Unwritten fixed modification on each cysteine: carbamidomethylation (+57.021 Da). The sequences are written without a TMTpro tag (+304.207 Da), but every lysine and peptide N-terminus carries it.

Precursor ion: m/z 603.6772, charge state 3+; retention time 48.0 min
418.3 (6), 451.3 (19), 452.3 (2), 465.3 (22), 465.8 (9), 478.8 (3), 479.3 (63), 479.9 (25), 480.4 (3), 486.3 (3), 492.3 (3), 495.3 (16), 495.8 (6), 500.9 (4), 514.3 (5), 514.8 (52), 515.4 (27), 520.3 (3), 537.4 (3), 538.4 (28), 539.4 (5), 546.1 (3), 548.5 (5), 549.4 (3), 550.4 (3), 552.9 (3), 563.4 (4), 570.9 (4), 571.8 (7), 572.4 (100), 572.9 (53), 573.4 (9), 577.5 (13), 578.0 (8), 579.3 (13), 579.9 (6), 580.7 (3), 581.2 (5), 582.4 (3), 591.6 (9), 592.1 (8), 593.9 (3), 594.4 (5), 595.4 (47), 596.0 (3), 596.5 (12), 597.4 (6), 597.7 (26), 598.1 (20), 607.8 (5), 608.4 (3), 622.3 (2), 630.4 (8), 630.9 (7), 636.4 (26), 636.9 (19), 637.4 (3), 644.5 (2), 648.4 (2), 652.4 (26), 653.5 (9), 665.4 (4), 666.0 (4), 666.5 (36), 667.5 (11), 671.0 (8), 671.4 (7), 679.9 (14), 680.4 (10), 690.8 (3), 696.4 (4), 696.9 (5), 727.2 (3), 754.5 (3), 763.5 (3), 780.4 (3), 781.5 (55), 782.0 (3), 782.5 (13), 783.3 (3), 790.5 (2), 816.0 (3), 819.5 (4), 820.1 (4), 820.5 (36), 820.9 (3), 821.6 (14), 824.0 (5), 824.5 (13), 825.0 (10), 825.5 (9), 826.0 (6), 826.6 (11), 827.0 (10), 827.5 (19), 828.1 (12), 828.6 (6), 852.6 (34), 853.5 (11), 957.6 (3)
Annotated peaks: 451.3 = y1 +K | 538.4 = y2 +S | 595.4 = y3 +G | 666.5 = y4 +A | 781.5 = y5 +D | 852.6 = y6 +A | 495.3 = y7++ +H | 579.3 = y9++ +PA | 418.3 = b1 +I | 652.4 = b3 +YA | 820.5 = b5 +PA | 957.6 = b6 +H | 479.3 = b6++ | 514.8 = b7++ +A | 572.4 = b8++ +D | 636.4 = b10++ +AG | 679.9 = b11++ +S | 671.0 = b11-H2O++ | 452.3 = y1 M+1 | 539.4 = y2 M+1 | 653.5 = b3 M+1 | 667.5 = y4 M+1 | 853.5 = y6 M+1
Leading candidate: IYAPAHADAGSK
Probability: 99%
PTMs: only the fixed ones; Formula: C69[13C]14H131N17[15N]4O23; Protein: Carboxylic ester hydrolase (CES5A, F7AIM4); Location: 154-165; Precursor neutral mass: 1808.010 Da; Stretches of unproven order: Y2-A3, P4-A5

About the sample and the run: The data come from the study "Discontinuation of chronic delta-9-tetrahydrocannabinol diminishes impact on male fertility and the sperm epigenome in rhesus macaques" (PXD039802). In terms of species, the sample is from Macaca mulatta. The sample was digested using trypsin. For these measurements the instrument was Orbitrap Fusion. Fragments were measured at unit resolution, so match them within 0.5 m/z.